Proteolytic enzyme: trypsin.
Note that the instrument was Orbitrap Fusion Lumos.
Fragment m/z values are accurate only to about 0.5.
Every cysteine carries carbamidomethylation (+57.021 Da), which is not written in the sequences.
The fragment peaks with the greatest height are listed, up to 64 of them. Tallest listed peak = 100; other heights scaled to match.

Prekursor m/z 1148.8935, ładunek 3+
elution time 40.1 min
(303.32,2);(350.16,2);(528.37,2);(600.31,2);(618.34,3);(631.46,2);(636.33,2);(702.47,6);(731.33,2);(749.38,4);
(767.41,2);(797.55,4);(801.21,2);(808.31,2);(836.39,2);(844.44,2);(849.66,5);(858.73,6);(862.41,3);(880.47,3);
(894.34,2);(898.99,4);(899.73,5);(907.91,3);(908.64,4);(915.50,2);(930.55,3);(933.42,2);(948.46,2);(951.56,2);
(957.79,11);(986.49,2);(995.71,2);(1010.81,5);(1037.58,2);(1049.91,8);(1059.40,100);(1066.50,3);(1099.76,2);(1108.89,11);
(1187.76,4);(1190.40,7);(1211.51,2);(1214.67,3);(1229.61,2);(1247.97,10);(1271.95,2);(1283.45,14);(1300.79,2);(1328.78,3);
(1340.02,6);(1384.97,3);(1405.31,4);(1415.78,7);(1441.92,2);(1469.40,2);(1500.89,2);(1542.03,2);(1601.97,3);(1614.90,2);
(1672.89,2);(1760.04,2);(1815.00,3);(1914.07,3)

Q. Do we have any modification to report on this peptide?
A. No modifications to list.

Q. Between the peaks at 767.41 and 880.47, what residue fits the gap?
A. Gap 113.06: leucine or isoleucine (L/I), residue mass 113.08.

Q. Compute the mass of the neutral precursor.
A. The neutral mass is 3443.659 Da, from (m/z − 1.00728) × 3.

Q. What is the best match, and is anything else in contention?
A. TTCGSEMLADYVPPYSATVVDRLTDAGATVVGK (confident)

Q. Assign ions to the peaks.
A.
- y3, 303.32
- b6-H2O, 618.34
- y7, 631.46
- b6, 636.33
- y8, 702.47
- b7-H2O, 749.38
- b7, 767.41
- b8-H2O, 862.41
- b8, 880.47
- b9-H2O, 933.42
- y20²⁺, 1010.81
- y21²⁺, 1059.40
- b10, 1066.50
- y22²⁺, 1108.89
- y12, 1187.76
- y23²⁺, 1190.40
- b11, 1229.61
- y24²⁺, 1247.97
- y25²⁺, 1283.45
- b12, 1328.78
- y26²⁺, 1340.02
- y27²⁺, 1405.31
- y15, 1500.89
- y16, 1601.97
- y18, 1760.04

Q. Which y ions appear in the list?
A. y3, y7, y8, y12, y15, y16, y18, y20, y21, y22, y23, y24, y25, y26 and y27.

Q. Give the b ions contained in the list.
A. b6, b7, b8, b10, b11 and b12.

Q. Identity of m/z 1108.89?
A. The peak at m/z 1108.89 is assigned to y22²⁺, which represents the last 22 residues (VPPYSATVVDRLTDAGATVVGK), charge 2+.

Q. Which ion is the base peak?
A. m/z 1059.40 corresponds to y21²⁺, i.e. the last 21 residues (PPYSATVVDRLTDAGATVVGK), charge 2+.